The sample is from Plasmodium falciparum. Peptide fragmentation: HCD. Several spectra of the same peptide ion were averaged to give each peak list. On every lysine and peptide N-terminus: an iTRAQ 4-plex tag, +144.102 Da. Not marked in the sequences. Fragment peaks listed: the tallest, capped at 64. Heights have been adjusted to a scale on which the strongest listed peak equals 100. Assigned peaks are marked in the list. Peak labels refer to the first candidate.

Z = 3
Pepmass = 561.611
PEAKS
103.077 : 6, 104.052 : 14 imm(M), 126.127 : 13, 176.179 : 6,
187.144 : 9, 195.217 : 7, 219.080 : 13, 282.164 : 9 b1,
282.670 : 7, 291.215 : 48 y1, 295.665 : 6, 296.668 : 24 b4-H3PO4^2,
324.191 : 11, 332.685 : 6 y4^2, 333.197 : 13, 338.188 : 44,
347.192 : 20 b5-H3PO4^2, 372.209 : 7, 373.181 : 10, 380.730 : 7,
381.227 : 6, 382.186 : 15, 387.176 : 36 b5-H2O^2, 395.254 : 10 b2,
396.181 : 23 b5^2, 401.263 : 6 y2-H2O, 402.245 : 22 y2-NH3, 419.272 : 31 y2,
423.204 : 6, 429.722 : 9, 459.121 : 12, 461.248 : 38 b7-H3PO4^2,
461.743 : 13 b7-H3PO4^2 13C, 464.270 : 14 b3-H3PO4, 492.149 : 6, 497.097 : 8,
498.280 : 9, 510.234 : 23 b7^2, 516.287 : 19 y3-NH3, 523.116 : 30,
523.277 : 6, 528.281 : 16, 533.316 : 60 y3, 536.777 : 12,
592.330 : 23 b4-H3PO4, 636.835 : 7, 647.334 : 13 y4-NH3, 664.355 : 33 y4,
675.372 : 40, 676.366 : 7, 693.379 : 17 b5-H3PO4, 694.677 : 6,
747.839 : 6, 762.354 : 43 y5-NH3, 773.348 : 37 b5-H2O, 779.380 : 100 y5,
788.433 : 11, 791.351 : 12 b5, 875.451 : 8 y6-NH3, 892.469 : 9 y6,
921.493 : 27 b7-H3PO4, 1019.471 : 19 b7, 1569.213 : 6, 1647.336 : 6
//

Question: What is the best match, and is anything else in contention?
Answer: HLS[Phospho]QTIDMNQK
Posterior probability: 99%